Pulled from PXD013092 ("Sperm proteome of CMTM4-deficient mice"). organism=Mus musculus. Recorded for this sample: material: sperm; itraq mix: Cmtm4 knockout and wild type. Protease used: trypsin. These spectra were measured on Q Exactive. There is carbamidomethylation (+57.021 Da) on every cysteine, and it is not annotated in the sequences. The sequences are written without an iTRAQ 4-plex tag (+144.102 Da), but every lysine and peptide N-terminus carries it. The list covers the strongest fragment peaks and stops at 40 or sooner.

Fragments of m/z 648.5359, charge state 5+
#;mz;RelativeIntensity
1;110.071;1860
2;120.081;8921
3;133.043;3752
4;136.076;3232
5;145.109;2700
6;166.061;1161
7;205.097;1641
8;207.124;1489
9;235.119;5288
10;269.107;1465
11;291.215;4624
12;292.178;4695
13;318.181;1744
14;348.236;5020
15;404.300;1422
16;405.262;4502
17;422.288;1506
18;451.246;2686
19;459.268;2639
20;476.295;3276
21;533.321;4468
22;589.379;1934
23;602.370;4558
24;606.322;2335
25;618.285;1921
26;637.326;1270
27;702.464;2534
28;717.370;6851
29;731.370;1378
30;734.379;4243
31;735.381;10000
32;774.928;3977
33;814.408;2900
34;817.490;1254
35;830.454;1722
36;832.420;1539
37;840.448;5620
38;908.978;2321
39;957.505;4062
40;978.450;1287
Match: FIQDSIFGLCPHMTEDNKDLIQGK [99%]
Mods: only the fixed ones | Chemical formula: C135[13C]9H228N35[15N]3O42S2 | Calculated mass: 3237.6528 Da | Intensity explained: 81% | Source protein: Protein disulfide-isomerase A3 (Pdia3, P27773) | Position in protein: 235-258 | Organism: Mus musculus
What each peak is:
H immonium: 110.071
F immonium: 120.081
C(cam) immonium: 133.043
whole tag: 145.109
int. FG: 205.097
int. PH-CO: 207.124
int. PH: 235.119
int. HM: 269.107
y1: 291.215
b1: 292.178
int. IFG: 318.181
y2: 348.236
b2: 405.262
y3-NH3: 459.268
y3: 476.295
b3: 533.321
y4: 589.379
y8++: 602.370
y13+++: 606.322
y5: 702.464
b5-H2O: 717.370
b5: 735.381
y11++: 774.928
y6: 817.490
b6-H2O: 830.454
y12++: 840.448
y13++: 908.978
y14++: 957.505